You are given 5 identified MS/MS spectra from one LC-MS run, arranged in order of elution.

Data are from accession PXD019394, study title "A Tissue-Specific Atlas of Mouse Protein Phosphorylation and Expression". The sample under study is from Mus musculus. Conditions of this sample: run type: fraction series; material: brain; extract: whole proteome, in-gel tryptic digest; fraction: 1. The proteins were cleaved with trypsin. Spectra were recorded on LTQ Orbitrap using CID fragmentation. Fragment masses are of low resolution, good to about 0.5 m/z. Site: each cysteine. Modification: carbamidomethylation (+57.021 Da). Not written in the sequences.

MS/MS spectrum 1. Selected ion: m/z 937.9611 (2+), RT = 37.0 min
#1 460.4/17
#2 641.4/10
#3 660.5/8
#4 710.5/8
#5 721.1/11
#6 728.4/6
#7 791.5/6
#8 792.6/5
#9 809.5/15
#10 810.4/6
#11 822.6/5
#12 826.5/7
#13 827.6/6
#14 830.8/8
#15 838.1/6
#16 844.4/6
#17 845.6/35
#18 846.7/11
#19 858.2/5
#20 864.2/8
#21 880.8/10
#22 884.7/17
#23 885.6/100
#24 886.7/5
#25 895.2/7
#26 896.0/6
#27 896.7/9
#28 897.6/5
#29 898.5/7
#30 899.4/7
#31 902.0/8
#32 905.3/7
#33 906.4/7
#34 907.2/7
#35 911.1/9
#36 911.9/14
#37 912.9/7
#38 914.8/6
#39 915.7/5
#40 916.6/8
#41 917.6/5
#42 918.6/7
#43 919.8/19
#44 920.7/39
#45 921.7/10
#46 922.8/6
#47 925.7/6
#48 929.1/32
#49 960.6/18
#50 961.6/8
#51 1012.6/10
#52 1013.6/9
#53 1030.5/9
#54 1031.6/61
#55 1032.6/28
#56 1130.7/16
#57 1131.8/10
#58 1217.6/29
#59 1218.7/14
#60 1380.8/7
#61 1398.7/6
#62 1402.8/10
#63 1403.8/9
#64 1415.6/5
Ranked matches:
#1 QSQEGQSVADGQTVALEK 99%
Chemical formula: C76H127N23O32 | Calculated monoisotopic mass: 1873.9017 Da | Error: +3.1 ppm | Bond coverage: 9 of 17 | Protein's organism: Mus musculus
Peak identities: y4 (460.4); b6-17 (641.4); y6 (660.5); b7-17 (728.4); b8-18 (826.5); y16(2+) (830.8); b8 (844.4); y8 (845.6); y8 M+1 (846.7); b9-17 (898.5); prec-18(2+) (929.1); y9 (960.6); y9 M+1 (961.6); b10-18 (1012.6); b10 (1030.5); y10 (1031.6); y10 M+1 (1032.6); y11 (1130.7); y11 M+1 (1131.8); y12 (1217.6); y12 M+1 (1218.7); b14-17 (1398.7); y14 (1402.8); y14 M+1 (1403.8)

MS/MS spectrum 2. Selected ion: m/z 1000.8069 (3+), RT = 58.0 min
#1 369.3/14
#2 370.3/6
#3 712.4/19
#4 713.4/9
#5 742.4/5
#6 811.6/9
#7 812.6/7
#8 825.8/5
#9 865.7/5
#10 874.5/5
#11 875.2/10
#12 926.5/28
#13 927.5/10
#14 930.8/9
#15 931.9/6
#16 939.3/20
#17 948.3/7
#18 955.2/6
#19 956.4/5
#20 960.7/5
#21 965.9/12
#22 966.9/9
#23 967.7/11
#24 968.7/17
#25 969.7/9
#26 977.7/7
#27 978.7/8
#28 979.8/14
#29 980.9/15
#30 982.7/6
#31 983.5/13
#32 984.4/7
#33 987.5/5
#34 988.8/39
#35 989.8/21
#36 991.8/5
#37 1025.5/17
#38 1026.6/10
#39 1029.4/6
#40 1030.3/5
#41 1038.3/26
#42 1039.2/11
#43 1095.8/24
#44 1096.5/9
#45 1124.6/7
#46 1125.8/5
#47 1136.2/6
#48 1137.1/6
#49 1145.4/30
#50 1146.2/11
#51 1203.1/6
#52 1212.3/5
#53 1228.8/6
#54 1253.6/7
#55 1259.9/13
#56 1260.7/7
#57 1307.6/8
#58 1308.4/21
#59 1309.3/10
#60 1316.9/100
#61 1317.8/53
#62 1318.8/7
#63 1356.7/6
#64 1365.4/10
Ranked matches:
#1 ATDSGQPPLHEDTEVAVEVVDVNDNPPR 90%
Chemical formula: C126H198N36O49 | Calculated monoisotopic mass: 2999.4108 Da | Error: -4.0 ppm | Bond coverage: 9 of 27 | Protein's organism: Mus musculus
Peak identities: y3 (369.3); y6 (712.4); y6 M+1 (713.4); y7 (811.6); b17(2+) (874.5); y8 (926.5); y8 M+1 (927.5); b18(2+) (939.3); b19-18(2+) (979.8); b10-17 (987.5); b19(2+) (988.8); y9 (1025.5); y9 M+1 (1026.6); b20(2+) (1038.3); b21(2+) (1095.8); y10 (1124.6); y10 M+1 (1125.8); b22-18(2+) (1136.2); b22(2+) (1145.4); y22-18(2+) (1212.3); y11 (1253.6); b24(2+) (1259.9); b25-18(2+) (1307.6); b25(2+) (1316.9); b26(2+) (1365.4)

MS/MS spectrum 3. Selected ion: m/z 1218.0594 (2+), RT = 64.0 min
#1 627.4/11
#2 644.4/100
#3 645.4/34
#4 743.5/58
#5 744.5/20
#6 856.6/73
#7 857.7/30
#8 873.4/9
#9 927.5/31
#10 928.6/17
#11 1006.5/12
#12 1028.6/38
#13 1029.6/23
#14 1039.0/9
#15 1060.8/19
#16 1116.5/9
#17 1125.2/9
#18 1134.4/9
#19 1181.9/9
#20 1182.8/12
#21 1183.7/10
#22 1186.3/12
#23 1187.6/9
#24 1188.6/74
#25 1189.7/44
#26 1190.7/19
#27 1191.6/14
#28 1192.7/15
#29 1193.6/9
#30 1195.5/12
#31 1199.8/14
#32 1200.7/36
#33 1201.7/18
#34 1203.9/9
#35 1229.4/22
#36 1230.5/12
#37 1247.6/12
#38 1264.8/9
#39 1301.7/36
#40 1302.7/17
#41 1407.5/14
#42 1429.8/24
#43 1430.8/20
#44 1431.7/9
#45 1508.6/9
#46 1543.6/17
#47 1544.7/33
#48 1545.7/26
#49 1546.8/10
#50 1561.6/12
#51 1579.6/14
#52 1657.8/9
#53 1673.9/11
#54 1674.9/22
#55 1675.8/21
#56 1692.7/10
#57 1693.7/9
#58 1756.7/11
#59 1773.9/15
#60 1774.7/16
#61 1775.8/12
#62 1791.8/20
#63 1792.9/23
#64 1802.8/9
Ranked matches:
#1 EGESSGSQEDQLCTALVNQLNR 99%
Chemical formula: C96H159N31O41S | Calculated monoisotopic mass: 2434.1030 Da | Error: +0.5 ppm | Bond coverage: 12 of 21 | Protein's organism: Mus musculus
Peak identities: y5 (644.4); y5 M+1 (645.4); y6 (743.5); y6 M+1 (744.5); y7 (856.6); y7 M+1 (857.7); b9-18 (873.4); y8 (927.5); y8 M+1 (928.6); b10 (1006.5); y9 (1028.6); y9 M+1 (1029.6); y19(2+) (1060.8); b11-18 (1116.5); y20(2+) (1125.2); b11 (1134.4); y10 (1188.6); y10 M+1 (1189.7); b12-18 (1229.4); b12 (1247.6); y11 (1301.7); y11 M+1 (1302.7); b13 (1407.5); y12 (1429.8); y12 M+1 (1430.8); b14 (1508.6); y13 (1544.7); y13 M+1 (1545.7); b15-18 (1561.6); b15 (1579.6); y14 (1673.9); b16 (1692.7); b16 M+1 (1693.7); b17 (1791.8); b17 M+1 (1792.9)

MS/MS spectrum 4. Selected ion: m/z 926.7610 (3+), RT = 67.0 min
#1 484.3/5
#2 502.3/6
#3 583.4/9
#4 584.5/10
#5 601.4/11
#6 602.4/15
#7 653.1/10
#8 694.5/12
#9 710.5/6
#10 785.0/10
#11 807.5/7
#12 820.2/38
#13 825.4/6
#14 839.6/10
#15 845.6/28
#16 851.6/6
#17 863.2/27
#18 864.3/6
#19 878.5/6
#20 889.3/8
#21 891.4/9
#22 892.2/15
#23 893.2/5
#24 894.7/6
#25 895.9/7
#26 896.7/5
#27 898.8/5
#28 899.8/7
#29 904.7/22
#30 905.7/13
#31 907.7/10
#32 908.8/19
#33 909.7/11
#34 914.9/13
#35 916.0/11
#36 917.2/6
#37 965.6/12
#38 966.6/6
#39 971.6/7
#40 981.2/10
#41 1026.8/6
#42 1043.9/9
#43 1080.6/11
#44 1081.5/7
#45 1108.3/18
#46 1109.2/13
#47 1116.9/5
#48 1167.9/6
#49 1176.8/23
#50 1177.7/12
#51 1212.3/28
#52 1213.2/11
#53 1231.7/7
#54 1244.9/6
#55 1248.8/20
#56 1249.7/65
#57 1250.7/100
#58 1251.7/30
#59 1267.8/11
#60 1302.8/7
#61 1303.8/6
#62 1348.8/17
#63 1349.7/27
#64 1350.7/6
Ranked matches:
#1 NLQAHYEDFLQDSHDSALFSVADR 99%
Chemical formula: C121H176N34O42 | Calculated monoisotopic mass: 2777.2681 Da | Error: -2.5 ppm | Bond coverage: 13 of 23 | Protein's organism: Mus musculus
Peak identities: y12(2+) (653.1); y6 (694.5); y13(2+) (710.5); y20(3+) (785.0); y7 (807.5); y8 (878.5); y16(2+) (904.7); b15(2+) (907.7); y9 (965.6); y9 M+1 (966.6); b8 (971.6); y10 (1080.6); y10 M+1 (1081.5); y19(2+) (1108.3); y20(2+) (1176.8); y21(2+) (1212.3); b10 (1231.7); b23(2+) (1302.8)

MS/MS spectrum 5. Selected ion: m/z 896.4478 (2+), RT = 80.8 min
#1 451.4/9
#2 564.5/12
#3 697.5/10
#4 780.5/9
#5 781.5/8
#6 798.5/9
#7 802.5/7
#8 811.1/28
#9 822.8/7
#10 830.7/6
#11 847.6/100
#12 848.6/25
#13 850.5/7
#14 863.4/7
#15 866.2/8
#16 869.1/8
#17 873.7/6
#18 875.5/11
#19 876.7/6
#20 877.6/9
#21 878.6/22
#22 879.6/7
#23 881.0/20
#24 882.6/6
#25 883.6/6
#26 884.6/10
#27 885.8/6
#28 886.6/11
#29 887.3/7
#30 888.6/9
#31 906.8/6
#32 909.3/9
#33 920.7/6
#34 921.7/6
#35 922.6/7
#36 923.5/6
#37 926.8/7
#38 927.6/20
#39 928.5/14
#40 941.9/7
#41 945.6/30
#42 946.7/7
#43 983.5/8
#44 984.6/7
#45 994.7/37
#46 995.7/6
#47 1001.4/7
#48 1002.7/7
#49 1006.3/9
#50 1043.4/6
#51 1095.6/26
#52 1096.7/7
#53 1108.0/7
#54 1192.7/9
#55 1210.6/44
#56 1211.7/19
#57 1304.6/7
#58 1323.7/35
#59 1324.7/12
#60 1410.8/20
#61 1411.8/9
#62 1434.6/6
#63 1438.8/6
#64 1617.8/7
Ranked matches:
#1 GGGPLSLDTFPFDEALR 99%
Chemical formula: C81H122N20O26 | Calculated monoisotopic mass: 1790.8839 Da | Error: -1.6 ppm | Bond coverage: 8 of 16
Peak identities: b6-18 (451.4); b7-18 (564.5); b8 (697.5); b9-18 (780.5); b9 (798.5); y14(2+) (811.1); y7 (847.6); y7 M+1 (848.6); b10-18 (927.6); b10-18 M+1 (928.5); b10 (945.6); b10 M+1 (946.7); y8 (994.7); y8 M+1 (995.7); y9 (1095.6); y9 M+1 (1096.7); y10-18 (1192.7); y10 (1210.6); y10 M+1 (1211.7); y11 (1323.7); y11 M+1 (1324.7); y12 (1410.8); y12 M+1 (1411.8); b16 (1617.8)